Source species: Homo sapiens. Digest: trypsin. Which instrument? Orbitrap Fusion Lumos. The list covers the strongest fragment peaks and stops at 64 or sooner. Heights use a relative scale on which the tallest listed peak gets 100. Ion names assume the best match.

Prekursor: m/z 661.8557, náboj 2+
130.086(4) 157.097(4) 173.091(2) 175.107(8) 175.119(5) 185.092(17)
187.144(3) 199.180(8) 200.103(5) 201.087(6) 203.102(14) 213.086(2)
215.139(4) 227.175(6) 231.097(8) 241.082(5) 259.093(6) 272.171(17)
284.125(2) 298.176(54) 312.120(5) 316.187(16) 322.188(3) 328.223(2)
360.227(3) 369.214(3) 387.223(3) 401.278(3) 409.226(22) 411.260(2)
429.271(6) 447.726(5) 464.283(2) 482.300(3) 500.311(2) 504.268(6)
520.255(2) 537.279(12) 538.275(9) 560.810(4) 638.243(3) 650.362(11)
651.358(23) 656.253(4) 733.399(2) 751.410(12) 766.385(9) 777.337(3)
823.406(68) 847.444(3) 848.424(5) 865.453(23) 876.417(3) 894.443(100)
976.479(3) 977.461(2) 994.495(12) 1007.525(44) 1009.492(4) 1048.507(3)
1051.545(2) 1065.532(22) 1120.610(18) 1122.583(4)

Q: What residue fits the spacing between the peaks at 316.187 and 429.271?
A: The distance between the peaks is 113.084, which fits the residue mass of leucine or isoleucine (L/I), 113.084.

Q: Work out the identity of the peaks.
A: a2 175.107, y1 175.119, b2-H2O 185.092, internal TL-CO 187.144, internal LL-CO 199.180, b2 203.102, internal TL 215.139, internal LL 227.175, y2 272.171, b3-H2O 298.176, b3 316.187, internal TLL 328.223, a4 401.278, b4-H2O 411.260, b4 429.271, y8++ 447.726, b5-H2O 482.300, b5 500.311, y9++ 504.268, y4 538.275, y10++ 560.810, y5 651.358, y6 766.385, y7 823.406, y8 894.443, y9 1007.525, b10 1051.545, y10 1120.610

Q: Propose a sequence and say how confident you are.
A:
1) TTLLAGDIEHPR (confidence 99%)
Probable second peptide in the scan: EEAENTLQSFR [z=2] - b2 259.093, y2 322.188, y4 537.279, y5 650.362, y6 751.410, y7 865.453, y8 994.495, y9 1065.532